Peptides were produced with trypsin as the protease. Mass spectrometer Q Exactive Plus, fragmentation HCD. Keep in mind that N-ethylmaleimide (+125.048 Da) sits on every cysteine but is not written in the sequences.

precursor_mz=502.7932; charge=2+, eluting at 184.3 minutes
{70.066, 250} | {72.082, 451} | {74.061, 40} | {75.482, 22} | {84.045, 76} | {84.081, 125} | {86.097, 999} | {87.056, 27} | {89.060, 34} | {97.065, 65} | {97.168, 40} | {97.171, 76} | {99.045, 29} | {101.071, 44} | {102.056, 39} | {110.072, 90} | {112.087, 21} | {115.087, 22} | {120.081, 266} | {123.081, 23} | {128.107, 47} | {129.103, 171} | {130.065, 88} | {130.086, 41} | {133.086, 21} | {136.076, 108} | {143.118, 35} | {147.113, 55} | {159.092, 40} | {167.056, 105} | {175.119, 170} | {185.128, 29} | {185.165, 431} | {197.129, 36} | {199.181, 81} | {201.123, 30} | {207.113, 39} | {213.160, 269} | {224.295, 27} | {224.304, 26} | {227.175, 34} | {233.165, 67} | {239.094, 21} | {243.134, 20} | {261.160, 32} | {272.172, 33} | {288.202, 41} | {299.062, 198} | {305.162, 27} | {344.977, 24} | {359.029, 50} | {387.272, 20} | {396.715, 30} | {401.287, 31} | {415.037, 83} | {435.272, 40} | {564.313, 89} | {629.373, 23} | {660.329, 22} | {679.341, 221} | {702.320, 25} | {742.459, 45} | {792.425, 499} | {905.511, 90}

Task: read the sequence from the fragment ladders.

The precursor has m/z 502.7932 and charge 2+, which gives a neutral mass of 1003.572 Da.

We read the y series from the C-terminus, starting from water plus a proton (19.018):
y1 175.119: +156.101 = R
y3 435.272: +260.153 = perhaps F + L/I (order unknown)
y4 564.313: +129.041 = E
y5 679.341: +115.028 = D
y6 792.425: +113.084 = L/I
y7 905.511: +113.086 = L/I
How far from the last y ion to MH+? 99.07 = V

Putting the steps together: VLLDE[260.153]R. This is not a full sequence. L is written for L/I.

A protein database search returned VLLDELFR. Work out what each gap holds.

The gap of 260.153 is LF, calculated 260.152.
Its calculated mass is 1003.570 Da, and the precursor gives 1003.572.

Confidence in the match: confident, 99%
Peak labels: 72.082 imm. V, 84.045 imm. E-H2O, 86.097 imm. L/I, 102.056 imm. E, 112.087 imm. R-NH3, 120.081 imm. F, 175.119 y1, 185.165 a2, 199.181 internal-LL-CO, 213.160 b2, 227.175 internal-LL, 233.165 internal-LF-CO, 243.134 internal-EL, 261.160 internal-LF, 305.162 y2-NH3, 396.715 y6²⁺, 435.272 y3, 564.313 y4, 679.341 y5, 792.425 y6, 905.511 y7